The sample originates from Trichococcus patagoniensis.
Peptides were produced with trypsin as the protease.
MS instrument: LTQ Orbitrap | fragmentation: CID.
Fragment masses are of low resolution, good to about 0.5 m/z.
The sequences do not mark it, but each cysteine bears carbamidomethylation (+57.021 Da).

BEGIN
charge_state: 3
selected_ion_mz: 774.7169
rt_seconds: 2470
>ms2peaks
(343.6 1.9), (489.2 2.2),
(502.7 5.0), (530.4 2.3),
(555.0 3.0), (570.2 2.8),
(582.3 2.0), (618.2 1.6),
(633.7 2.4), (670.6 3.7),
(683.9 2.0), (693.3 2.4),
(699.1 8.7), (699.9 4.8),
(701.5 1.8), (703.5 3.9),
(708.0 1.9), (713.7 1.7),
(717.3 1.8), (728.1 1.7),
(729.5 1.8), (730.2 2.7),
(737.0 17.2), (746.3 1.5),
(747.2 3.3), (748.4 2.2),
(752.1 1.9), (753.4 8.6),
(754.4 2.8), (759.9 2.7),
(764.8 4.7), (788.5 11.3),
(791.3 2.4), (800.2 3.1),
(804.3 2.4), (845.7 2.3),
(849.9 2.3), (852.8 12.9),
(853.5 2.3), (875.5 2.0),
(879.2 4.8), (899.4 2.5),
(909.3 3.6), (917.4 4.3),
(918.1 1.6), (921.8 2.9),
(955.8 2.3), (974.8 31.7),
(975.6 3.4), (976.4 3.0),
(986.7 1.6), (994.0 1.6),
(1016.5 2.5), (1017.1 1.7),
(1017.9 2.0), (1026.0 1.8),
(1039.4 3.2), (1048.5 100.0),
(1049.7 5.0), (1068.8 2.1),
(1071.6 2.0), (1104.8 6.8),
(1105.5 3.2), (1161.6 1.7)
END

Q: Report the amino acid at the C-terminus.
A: That is lysine (K).

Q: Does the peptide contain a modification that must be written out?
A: Reportable modification: yes; oxidation on M3.

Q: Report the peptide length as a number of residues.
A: Number of residues: 19.

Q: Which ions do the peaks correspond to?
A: 703.5 y11 2+; 788.5 y13 2+; 974.8 y16 2+; 1048.5 y17 2+; 737.0 y18 3+; 489.2 b4; 747.2 b6; 899.4 b8-H2O; 852.8 b14 2+ or y14 2+

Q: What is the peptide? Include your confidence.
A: ILM(+15.99)DEEGLTWDQAWEITKK (0.99)